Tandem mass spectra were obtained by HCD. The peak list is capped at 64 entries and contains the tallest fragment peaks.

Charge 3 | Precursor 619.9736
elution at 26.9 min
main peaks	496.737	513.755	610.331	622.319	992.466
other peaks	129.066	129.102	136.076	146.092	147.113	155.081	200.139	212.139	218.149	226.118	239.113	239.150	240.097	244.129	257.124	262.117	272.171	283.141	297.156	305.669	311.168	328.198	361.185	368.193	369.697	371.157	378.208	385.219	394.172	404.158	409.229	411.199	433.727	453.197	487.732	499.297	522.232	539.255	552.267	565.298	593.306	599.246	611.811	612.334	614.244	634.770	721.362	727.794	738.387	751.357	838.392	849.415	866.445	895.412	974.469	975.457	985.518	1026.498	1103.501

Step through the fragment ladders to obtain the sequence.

The precursor, m/z 619.9736 with charge state 3+, has neutral mass 1856.899 Da.

Take water plus a proton (19.018) as the start and read the y series from the C-terminus:
y1 147.113: +128.095 = K
y2 218.149: +71.036 = A
y(n) 565.298: +347.149 = unidentified residues
y(n) 622.319: +57.021 = G
y(n) 751.357: +129.038 = E
y(n) 838.392: +87.035 = S
y(n) 895.412: +57.020 = G
y(n) 992.466: +97.054 = P
Step from the last y ion to MH+: 865.44 = unidentified residues

With a proton (1.007) as the starting point, the b ladder from the N-terminus reads:
b2 200.139: +199.132 = tentatively A + K, order unknown
b3 328.198: +128.059 = Q
b4 385.219: +57.021 = G
b6 610.331: +225.112 = tentatively P + Q, order unknown
b7 738.387: +128.056 = Q
b8 866.445: +128.058 = Q

Partial sequence: [gap 199.132]QG[gap 225.112]QQPGSEG[gap 347.149]AK.

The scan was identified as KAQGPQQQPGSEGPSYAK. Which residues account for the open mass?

199.132: KA, 199.132 by calculation
225.112: PQ, 225.111 by calculation
347.149: PSY, 347.148 by calculation
Peptide mass: 1856.902 Da (calculated).

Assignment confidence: 99%
Peak assignments:
129.102,y1-H2O+
136.076,imm Y
147.113,y1+
155.081,int. GP
200.139,b2+
218.149,y2+
226.118,int. PQ
257.124,int. QQ
283.141,int. QGP
297.156,b6-NH3++
305.669,b6++
311.168,b3-NH3+
328.198,b3+
361.185,b7-NH3++
368.193,b4-NH3+
369.697,b7++
371.157,int. PGSE
385.219,b4+
411.199,int. QGPQ
433.727,b8++
487.732,y10-H2O++
496.737,y10++
565.298,y5+
593.306,b6-NH3+
610.331,b6+
622.319,y6+
721.362,b7-NH3+
738.387,b7+
751.357,y7+
838.392,y8+
849.415,b8-NH3+
866.445,b8+
895.412,y9+
992.466,y10+
1103.501,y11-NH3+